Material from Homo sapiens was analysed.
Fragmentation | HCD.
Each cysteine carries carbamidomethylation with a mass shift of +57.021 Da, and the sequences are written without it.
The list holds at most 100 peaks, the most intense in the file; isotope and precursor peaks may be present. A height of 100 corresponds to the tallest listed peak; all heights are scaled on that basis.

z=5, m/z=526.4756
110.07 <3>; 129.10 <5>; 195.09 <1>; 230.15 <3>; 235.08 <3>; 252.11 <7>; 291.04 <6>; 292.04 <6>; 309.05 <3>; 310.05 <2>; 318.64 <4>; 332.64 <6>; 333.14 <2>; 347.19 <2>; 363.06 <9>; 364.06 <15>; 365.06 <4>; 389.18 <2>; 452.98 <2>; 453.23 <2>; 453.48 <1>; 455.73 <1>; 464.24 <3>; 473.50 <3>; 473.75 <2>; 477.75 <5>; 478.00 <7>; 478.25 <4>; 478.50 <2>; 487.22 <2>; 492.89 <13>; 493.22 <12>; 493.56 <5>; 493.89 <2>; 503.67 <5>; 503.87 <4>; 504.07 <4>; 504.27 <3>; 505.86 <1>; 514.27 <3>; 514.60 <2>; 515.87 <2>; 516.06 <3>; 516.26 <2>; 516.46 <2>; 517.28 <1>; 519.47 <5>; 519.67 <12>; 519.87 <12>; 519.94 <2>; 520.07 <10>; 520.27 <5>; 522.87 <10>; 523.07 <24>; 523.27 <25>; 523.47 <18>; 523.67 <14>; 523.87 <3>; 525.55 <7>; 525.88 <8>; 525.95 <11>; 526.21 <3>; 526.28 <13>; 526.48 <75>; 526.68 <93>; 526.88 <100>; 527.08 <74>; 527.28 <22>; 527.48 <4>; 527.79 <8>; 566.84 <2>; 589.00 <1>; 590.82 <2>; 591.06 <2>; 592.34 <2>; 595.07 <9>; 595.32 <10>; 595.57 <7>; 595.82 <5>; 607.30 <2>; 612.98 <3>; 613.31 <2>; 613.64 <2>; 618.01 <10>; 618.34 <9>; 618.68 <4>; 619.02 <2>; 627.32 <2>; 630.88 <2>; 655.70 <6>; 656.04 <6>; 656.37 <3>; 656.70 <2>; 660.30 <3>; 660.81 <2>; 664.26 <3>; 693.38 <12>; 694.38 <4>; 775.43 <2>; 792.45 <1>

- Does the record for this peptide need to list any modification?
  Negative.

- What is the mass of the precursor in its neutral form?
  From (m/z − 1.00728) × 5 we get 2627.342 Da.

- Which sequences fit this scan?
  NHSMGHISSKSSDKLNLVTKTKTD
Confidence in the match: 99%
Also possible: none found

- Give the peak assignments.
  110.07 [imm(H)] | 235.08 [b(2)-NH3] | 252.11 [b(2)] | 332.64 [b(6)++] | 333.14 [b(6)++ M+1] | 347.19 [y(6)++] | 389.18 [b(7)++] | 464.24 [y(4)] | 503.67 [y(23)^5] | 503.87 [y(23)^5 M+1] | 504.07 [y(23)^5 M+2] | 504.27 [y(23)^5 M+3] | 522.87 [prec-H2O^5] | 523.07 [prec-NH3^5] | 523.27 [prec-NH3^5 M+1] | 523.47 [prec-NH3^5 M+2] | 523.67 [prec-NH3^5 M+3] | 526.48 [prec^5] | 526.68 [prec^5 M+1] | 526.88 [prec^5 M+2] | 527.08 [prec^5 M+3] | 566.84 [y(10)++] | 589.00 [y(16)+++] | 592.34 [y(5)] | 612.98 [b(17)+++] | 613.31 [b(17)+++ M+1] | 613.64 [b(17)+++ M+2] | 618.01 [y(17)+++] | 618.34 [y(17)+++ M+1] | 618.68 [y(17)+++ M+2] | 619.02 [y(17)+++ M+3] | 630.88 [y(11)++] | 655.70 [y(18)+++] | 656.04 [y(18)+++ M+1] | 656.37 [y(18)+++ M+2] | 664.26 [b(6)] | 693.38 [y(6)] | 694.38 [y(6) M+1] | 775.43 [y(14)++] | 792.45 [y(7)]